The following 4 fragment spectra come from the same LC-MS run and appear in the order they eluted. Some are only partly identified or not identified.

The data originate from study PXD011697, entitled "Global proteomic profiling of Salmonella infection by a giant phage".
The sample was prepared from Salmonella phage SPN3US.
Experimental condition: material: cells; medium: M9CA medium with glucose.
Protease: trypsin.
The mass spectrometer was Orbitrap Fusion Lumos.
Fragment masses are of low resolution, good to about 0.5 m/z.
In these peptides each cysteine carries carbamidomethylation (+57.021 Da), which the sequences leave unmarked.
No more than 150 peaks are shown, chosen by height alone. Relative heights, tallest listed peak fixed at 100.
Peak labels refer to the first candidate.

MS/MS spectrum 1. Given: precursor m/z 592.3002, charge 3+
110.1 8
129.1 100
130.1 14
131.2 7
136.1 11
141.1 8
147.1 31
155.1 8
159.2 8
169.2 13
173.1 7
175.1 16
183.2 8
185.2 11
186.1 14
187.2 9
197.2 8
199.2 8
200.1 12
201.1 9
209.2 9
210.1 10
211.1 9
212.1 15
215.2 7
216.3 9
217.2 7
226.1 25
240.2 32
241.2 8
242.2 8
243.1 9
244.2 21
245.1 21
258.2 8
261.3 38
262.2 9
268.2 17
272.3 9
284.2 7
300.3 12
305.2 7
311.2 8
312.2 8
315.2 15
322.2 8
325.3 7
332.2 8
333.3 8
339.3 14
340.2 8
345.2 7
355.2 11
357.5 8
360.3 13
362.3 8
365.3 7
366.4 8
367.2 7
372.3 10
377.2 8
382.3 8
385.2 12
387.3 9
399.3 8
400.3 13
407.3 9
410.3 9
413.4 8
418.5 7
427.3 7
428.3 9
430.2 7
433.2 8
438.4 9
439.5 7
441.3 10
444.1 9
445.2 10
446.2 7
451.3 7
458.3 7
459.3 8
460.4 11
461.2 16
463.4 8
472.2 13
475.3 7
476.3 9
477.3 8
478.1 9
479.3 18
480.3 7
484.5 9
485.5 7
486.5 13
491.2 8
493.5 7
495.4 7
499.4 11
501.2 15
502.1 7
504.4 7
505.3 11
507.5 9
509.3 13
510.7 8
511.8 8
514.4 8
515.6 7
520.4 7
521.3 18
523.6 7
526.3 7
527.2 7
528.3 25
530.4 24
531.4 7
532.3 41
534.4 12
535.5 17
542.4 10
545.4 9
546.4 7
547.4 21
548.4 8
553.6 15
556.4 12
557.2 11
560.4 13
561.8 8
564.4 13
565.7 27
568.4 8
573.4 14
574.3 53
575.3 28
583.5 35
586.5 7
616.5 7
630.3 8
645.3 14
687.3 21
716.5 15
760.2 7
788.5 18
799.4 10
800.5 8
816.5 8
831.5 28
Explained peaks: no assignments
Candidate peptides: none found

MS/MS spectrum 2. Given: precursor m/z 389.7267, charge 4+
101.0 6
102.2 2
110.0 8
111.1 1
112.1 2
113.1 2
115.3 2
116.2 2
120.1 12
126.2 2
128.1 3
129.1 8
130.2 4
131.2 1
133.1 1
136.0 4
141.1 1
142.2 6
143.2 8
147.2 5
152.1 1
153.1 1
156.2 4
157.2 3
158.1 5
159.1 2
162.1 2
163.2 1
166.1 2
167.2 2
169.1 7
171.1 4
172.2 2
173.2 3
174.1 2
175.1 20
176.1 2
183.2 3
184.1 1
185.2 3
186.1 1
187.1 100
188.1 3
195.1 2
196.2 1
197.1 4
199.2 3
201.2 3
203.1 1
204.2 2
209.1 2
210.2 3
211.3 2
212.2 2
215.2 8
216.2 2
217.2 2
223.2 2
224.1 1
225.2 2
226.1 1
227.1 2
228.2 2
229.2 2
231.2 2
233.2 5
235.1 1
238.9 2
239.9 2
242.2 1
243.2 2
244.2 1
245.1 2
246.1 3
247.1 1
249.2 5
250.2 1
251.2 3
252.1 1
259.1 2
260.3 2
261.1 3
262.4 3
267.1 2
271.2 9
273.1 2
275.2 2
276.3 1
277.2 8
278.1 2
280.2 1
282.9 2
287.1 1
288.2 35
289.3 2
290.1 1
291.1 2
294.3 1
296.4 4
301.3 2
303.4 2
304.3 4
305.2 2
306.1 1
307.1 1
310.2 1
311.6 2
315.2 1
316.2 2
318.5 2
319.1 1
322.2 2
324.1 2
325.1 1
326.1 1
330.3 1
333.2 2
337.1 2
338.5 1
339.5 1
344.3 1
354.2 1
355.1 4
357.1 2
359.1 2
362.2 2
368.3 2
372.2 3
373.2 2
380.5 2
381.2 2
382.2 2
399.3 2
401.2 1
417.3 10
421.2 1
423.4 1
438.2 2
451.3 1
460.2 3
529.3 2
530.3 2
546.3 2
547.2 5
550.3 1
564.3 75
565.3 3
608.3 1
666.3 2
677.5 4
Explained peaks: no assignments
Candidate peptides: none found

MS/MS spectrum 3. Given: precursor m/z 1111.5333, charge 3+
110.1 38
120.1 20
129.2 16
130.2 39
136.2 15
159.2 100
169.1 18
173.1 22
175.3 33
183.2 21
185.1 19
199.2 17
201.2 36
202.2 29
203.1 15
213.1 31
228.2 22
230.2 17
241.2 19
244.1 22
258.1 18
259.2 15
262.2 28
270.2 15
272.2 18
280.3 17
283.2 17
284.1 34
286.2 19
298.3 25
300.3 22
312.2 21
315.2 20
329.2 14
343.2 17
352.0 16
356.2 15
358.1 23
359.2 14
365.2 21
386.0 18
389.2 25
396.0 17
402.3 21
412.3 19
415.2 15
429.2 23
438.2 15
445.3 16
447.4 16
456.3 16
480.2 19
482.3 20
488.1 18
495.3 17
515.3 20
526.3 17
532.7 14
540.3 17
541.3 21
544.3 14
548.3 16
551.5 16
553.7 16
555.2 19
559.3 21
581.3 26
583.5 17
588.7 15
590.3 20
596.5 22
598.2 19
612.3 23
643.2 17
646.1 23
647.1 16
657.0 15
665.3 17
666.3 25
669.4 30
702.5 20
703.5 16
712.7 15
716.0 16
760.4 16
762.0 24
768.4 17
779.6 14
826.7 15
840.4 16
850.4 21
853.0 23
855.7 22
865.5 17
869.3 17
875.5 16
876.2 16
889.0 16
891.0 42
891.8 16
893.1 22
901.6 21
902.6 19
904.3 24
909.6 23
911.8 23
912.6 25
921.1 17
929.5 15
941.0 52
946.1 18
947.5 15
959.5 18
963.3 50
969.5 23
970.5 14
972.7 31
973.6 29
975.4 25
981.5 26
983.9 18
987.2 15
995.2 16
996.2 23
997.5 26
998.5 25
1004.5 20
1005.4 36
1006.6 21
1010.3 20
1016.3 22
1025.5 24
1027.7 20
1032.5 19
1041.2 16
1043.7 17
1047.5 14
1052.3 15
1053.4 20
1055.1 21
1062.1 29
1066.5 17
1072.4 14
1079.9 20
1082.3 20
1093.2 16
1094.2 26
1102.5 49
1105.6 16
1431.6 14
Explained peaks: no assignments
Candidate peptides: unassigned

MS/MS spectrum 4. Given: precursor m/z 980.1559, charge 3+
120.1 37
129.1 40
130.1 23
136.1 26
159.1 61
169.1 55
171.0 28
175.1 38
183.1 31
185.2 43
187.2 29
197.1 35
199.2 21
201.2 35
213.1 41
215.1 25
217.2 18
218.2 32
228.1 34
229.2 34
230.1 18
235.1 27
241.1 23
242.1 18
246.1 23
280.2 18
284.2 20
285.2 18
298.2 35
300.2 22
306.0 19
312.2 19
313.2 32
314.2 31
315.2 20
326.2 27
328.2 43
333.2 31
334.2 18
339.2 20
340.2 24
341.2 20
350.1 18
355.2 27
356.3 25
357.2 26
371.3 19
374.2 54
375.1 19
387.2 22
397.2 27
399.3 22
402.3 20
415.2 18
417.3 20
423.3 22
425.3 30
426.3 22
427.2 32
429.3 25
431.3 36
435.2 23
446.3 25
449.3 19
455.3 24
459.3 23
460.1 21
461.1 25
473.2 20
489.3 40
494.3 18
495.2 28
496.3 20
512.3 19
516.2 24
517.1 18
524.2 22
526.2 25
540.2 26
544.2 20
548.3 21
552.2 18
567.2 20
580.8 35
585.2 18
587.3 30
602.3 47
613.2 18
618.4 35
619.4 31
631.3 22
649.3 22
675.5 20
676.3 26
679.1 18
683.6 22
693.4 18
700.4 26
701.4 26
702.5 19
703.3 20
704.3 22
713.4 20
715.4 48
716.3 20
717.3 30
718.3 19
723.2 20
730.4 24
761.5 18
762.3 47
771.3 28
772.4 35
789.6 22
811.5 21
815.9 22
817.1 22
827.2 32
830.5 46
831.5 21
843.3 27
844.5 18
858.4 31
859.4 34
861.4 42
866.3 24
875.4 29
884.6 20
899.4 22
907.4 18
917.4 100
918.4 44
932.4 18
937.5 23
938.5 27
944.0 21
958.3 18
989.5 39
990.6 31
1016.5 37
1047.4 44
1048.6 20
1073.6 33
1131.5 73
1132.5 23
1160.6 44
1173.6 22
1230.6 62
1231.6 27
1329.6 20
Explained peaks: no assignments
Candidate peptides: unidentified